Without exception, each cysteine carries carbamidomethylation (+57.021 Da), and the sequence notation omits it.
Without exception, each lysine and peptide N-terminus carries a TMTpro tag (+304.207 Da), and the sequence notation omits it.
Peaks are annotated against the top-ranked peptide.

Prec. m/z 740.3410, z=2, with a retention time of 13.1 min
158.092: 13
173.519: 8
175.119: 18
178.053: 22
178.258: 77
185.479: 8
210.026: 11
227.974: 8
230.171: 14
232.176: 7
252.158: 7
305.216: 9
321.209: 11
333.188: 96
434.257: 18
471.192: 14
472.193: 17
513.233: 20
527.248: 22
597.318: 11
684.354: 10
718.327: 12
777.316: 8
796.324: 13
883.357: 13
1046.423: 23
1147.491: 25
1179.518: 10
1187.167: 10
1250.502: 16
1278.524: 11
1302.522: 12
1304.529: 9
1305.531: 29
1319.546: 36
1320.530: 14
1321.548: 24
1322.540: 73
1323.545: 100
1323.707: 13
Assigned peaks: 175.119 y1, 333.188 y3, 796.324 y7, 883.357 y8, 1046.423 y9, 434.257 b1, 597.318 b2, 684.354 b3, 1147.491 b7, 158.092 y1-NH3, 305.216 whole tag
Ranked matches: {"EYSSCTDTGR": "firm, 99%"}
PTMs: only the fixed ones
Chemical formula: C53[13C]7H95N15[15N]2O24S
Matched intensity: 29%
Bonds covered: 5 of 9
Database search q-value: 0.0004
Protein: 72 kDa type IV collagenase (Mmp2, P33434)
Residues: 243-252
Protein's organism: Mus musculus
Observed mass: 1478.667 Da
Residues whose order the peaks leave open: S4-D7, T8-G9

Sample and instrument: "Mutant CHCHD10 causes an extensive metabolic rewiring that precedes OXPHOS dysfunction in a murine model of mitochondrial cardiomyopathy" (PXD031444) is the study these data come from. The specimen is from Mus musculus. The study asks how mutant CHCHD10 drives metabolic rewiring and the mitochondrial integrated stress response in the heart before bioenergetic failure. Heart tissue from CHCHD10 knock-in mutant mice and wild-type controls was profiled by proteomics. Proteins were cut into peptides with trypsin. Data were collected with HCD fragmentation on Orbitrap Fusion Lumos.